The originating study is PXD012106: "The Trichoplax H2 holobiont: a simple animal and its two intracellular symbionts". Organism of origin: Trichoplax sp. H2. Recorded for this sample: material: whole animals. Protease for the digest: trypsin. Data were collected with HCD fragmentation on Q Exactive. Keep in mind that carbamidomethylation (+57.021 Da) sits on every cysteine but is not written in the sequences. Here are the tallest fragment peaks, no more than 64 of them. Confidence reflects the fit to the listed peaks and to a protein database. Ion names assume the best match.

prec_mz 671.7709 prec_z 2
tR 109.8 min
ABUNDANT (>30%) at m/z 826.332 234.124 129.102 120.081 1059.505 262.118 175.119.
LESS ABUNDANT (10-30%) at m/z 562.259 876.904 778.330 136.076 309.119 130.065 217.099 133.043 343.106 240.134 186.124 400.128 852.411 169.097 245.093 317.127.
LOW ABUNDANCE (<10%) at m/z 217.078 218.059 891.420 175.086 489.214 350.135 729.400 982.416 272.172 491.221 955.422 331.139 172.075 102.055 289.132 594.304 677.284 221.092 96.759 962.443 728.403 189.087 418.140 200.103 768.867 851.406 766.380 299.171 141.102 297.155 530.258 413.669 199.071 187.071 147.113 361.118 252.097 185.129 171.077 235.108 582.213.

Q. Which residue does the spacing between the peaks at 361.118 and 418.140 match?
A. A gap of 57.022 fits glycine (G), residue mass 57.021.

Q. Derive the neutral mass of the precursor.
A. It is 1341.527 Da, since (m/z − 1.00728) × 2 gives that value.

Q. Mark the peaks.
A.
y6 826.332
imm F 120.081
y1 175.119
imm C(cam) 133.043
b3-H2O 343.106
b4-H2O 400.128
int. CGV 317.127
y8 982.416
a1 102.055
b4 418.140
y6++ 413.669
b3 361.118
y4 582.213

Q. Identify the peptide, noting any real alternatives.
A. EACGVPFSCCR (near certain, 99%)
Probable second peptide in the scan: NFSEYGEKPAITDANSDR, charge 3, m/z 671.98; its peaks: b2 262.118, y4 491.221, y5 562.259, y6 677.284, y7 778.330, y8 891.420, y10 1059.505